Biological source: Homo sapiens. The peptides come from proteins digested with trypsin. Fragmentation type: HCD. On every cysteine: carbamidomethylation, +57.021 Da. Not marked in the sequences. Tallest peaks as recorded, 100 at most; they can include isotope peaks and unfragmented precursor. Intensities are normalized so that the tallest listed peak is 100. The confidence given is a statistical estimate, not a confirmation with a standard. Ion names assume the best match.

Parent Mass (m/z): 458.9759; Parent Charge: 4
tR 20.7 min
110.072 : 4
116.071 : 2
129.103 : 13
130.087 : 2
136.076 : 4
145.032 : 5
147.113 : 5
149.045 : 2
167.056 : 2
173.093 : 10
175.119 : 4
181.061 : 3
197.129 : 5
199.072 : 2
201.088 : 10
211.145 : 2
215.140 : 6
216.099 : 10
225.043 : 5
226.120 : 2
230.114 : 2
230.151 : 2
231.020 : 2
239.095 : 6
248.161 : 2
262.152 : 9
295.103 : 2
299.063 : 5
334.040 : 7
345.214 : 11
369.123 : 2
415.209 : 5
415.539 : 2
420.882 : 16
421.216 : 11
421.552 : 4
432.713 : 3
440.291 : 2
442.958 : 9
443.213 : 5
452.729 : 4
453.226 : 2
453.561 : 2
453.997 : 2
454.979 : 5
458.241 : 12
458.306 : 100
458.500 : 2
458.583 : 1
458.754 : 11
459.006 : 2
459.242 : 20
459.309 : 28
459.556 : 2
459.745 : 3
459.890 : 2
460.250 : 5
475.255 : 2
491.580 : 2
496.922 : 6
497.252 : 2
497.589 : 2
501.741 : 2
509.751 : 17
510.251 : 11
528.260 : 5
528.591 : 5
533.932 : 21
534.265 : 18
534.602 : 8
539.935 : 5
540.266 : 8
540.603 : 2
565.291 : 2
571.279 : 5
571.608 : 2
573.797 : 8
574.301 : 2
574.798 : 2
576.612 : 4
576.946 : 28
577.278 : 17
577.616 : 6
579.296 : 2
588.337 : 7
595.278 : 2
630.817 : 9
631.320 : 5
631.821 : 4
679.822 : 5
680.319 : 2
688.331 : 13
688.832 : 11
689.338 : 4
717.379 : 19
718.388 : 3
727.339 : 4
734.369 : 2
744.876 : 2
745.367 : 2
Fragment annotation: y1+ 175.119; b2-NH3+ 199.072; b2+ 216.099; y2+ 262.152; y10+++ 420.882; y10+++ isotope 421.216; y10+++ 2nd isotope 421.552; y7++ 452.729; y12+++ 496.922; y12+++ isotope 497.252; y12+++ 2nd isotope 497.589; y8++ 509.751; y8++ isotope 510.251; y13+++ 539.935; y13+++ isotope 540.266; y13+++ 2nd isotope 540.603; y9-NH3++ 565.291; y9++ 573.797; y9++ isotope 574.301; y9++ 2nd isotope 574.798; y10++ 630.817; y10++ isotope 631.320; y10++ 2nd isotope 631.821; y11-NH3++ 679.822; y11-NH3++ isotope 680.319; y11++ 688.331; y11++ isotope 688.832; y11++ 2nd isotope 689.338; y12++ 744.876
Call: SQELDNKNVREEESR, 99%
PTMs: none
Chemical formula: C72H121N25O31
Calculated monoisotopic mass: 1831.8660 Da
Precursor error: +4.6 ppm
Explained intensity: 26%
Protein: TRAF3-interacting protein 1 (TRAF3IP1, Q8TDR0)
Position in protein: 146-160
Organism: Homo sapiens
Neutral mass: 1831.874 Da
Residues the ladder does not order: S1-Q2, V9-E13